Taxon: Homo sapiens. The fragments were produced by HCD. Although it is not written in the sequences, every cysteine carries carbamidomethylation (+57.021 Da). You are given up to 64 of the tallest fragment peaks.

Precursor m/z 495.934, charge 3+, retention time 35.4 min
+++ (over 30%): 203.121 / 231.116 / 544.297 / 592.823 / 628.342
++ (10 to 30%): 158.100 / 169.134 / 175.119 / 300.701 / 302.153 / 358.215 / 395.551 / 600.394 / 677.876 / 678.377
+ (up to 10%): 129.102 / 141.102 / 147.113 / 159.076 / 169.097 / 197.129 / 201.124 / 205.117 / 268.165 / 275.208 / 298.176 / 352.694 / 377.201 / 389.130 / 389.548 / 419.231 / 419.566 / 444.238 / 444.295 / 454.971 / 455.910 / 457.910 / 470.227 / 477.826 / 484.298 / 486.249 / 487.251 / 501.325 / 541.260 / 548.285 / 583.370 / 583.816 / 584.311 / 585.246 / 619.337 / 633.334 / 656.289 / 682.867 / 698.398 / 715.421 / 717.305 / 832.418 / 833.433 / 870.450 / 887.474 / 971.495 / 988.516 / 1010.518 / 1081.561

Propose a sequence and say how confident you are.
* MVAPVTGN[Deamidated]DVGIRR 99%

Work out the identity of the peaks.
141.102 = int(AP-CO); 159.076 = int(TG); 169.097 = int(AP); 169.134 = int(PV-CO); 175.119 = y1; 197.129 = int(PV); 201.124 = int(VT); 203.121 = a2; 231.116 = b2; 268.165 = int(VAP); 298.176 = int(PVT); 300.701 = y5(2+); 302.153 = b3; 358.215 = y6(2+); 389.130 = int(TGN[Deamidated]D); 395.551 = y11(3+); 419.231 = y12(3+); 419.566 = y12(3+) iso1; 444.238 = y8(2+); 470.227 = int(PVTGN[Deamidated]); 484.298 = y4-NH3; 486.249 = y9-NH3(2+); 501.325 = y4; 544.297 = y10(2+); 583.370 = y5-NH3; 583.816 = y11-H2O(2+); 584.311 = y11-NH3(2+); 592.823 = y11(2+); 600.394 = y5; 619.337 = y12-H2O(2+); 628.342 = y12(2+); 677.876 = y13(2+); 678.377 = y13(2+) iso1; 698.398 = y6-NH3; 715.421 = y6; 870.450 = y8-NH3; 887.474 = y8; 971.495 = y9-NH3; 988.516 = y9